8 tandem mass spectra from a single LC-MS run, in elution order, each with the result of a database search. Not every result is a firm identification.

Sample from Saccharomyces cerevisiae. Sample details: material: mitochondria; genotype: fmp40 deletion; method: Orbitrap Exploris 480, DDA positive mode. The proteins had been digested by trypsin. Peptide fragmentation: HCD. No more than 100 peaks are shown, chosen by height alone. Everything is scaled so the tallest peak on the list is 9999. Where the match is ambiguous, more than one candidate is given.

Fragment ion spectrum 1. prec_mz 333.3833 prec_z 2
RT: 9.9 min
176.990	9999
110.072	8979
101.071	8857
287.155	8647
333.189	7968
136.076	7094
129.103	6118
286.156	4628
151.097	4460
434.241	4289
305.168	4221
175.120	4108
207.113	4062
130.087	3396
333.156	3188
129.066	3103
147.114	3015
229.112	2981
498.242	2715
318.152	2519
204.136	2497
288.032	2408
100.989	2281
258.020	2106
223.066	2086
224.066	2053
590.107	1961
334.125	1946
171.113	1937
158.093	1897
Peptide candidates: none found

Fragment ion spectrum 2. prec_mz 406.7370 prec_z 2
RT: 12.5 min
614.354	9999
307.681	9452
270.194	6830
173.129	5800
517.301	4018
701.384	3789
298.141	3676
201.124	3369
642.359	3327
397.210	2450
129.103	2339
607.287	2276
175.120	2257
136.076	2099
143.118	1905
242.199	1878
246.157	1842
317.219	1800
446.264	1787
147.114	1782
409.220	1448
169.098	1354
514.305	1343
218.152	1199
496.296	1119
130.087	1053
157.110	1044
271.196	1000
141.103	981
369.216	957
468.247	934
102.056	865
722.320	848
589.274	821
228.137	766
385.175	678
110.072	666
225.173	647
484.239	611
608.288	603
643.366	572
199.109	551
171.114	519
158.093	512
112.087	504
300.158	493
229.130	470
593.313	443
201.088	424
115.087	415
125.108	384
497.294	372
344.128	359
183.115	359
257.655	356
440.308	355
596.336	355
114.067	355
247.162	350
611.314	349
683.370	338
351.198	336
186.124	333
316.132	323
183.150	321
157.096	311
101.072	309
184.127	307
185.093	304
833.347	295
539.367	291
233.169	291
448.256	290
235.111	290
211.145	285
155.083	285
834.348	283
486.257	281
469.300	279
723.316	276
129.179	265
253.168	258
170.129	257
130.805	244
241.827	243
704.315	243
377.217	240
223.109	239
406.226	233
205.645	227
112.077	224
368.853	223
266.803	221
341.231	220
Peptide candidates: none found

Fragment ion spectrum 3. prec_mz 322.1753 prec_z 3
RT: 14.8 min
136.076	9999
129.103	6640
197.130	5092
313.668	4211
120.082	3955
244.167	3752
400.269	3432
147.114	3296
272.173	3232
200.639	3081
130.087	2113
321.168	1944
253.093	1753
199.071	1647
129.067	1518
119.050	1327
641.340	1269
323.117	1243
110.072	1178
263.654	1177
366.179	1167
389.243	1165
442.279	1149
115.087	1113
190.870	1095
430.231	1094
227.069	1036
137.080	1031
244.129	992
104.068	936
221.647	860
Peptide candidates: none found

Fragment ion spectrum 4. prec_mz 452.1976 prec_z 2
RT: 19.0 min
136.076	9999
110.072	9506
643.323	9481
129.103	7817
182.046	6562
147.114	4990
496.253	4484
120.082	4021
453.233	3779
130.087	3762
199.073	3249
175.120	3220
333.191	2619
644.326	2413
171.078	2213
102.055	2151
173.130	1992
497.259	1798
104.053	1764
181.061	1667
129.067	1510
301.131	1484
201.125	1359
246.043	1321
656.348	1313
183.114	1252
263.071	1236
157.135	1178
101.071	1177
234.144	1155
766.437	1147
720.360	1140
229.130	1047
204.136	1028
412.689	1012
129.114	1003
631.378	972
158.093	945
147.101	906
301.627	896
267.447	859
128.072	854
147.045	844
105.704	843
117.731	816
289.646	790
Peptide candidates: unknown

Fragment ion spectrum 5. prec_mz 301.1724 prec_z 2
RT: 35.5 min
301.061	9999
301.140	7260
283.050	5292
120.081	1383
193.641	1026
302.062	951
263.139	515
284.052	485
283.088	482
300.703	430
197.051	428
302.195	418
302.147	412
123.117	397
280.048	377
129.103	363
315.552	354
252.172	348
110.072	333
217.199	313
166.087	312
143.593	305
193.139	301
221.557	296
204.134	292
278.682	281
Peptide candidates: no reliable match

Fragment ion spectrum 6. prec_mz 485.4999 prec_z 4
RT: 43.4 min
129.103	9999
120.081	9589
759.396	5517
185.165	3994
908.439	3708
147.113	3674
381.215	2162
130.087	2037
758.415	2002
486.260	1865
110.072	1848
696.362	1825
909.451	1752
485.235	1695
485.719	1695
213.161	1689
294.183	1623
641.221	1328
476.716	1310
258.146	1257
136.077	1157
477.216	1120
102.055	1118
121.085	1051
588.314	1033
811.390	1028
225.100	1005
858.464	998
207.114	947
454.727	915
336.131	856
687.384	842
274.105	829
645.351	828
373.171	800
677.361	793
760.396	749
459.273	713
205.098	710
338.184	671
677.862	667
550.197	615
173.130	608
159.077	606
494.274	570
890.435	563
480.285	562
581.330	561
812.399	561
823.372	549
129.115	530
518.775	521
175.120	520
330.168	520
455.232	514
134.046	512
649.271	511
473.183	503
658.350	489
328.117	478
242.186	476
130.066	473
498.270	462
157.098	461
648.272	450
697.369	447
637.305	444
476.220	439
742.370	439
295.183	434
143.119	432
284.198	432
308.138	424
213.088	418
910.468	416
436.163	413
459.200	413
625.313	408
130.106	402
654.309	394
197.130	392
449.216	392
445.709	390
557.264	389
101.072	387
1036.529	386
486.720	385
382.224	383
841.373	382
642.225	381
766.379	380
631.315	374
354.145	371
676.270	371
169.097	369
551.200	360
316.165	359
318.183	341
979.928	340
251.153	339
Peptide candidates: no peptide assigned

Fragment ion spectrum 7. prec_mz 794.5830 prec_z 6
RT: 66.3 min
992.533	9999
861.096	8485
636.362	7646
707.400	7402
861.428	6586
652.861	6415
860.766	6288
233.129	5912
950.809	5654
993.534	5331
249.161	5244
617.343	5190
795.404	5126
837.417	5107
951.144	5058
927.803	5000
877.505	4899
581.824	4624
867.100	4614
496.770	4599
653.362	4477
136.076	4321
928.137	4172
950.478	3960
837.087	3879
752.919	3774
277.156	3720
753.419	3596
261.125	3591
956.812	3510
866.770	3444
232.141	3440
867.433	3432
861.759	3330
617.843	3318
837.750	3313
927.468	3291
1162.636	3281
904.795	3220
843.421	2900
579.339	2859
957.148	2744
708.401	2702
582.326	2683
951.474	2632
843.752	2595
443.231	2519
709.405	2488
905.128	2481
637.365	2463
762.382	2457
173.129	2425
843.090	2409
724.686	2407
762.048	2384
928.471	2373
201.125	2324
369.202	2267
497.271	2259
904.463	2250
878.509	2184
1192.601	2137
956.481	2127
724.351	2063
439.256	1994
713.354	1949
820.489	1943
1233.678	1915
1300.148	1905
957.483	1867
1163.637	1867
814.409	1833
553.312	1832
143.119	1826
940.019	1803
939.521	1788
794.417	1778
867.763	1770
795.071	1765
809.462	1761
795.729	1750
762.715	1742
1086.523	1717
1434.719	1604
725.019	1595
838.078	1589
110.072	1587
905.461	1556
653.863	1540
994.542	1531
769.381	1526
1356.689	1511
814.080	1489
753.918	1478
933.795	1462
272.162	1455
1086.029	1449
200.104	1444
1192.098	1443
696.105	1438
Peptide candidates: unassigned

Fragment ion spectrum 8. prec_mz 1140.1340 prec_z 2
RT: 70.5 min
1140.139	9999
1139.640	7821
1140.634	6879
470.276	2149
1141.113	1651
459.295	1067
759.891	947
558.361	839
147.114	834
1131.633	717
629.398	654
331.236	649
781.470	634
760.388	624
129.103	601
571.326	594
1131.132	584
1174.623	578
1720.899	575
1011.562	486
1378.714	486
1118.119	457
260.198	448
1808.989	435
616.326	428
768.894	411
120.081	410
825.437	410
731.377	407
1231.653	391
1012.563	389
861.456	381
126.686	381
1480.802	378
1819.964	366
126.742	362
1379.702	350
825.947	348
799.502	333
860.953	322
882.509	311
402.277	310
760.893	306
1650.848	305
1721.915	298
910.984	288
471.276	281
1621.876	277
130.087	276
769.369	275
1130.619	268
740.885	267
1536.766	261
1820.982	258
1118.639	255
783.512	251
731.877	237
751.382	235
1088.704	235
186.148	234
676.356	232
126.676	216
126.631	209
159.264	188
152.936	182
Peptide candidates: no confident match